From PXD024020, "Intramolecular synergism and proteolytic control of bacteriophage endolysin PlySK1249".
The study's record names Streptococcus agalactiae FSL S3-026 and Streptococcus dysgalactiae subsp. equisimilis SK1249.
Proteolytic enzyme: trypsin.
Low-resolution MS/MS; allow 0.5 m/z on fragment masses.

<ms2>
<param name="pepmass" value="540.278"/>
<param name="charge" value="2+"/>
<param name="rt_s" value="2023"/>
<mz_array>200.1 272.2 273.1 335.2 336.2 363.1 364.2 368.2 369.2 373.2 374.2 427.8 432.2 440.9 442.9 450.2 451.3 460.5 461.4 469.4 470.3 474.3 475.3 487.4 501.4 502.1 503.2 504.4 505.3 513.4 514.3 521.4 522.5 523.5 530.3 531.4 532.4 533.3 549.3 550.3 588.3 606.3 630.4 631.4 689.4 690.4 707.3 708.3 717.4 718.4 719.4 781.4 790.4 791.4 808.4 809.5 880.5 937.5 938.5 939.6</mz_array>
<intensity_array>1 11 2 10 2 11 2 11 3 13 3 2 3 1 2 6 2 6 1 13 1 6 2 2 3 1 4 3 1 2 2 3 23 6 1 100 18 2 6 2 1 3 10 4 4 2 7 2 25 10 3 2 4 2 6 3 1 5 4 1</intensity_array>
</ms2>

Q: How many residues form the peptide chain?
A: Residue count: 11.

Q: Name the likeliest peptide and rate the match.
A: AAGYSVGTTPR (high)

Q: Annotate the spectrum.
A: 717.4 y7; 373.2 y3; 469.4 y9(2+); 363.1 b4; 272.2 y2; 335.2 a4; 718.4 y7 M+1; 630.4 y6; 707.3 b8; 450.2 b5; 474.3 y4; 549.3 b6; 808.4 b9; 937.5 y9; 790.4 b9-H2O; 631.4 y6 M+1; 689.4 b8-H2O; 938.5 y9 M+1; 606.3 b7; 432.2 b5-H2O; 809.5 b9 M+1; 374.2 y3 M+1; 791.4 b9-H2O M+1; 451.3 b5 M+1; 708.3 b8 M+1; 550.3 b6 M+1; 364.2 b4 M+1; 475.3 y4 M+1; 690.4 b8-H2O M+1; 588.3 b7-H2O

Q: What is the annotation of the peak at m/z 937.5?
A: The identity of the m/z 937.5 peak is y9: the last 9 residues (GYSVGTTPR), charge 1+.

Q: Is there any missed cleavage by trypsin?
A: It has none.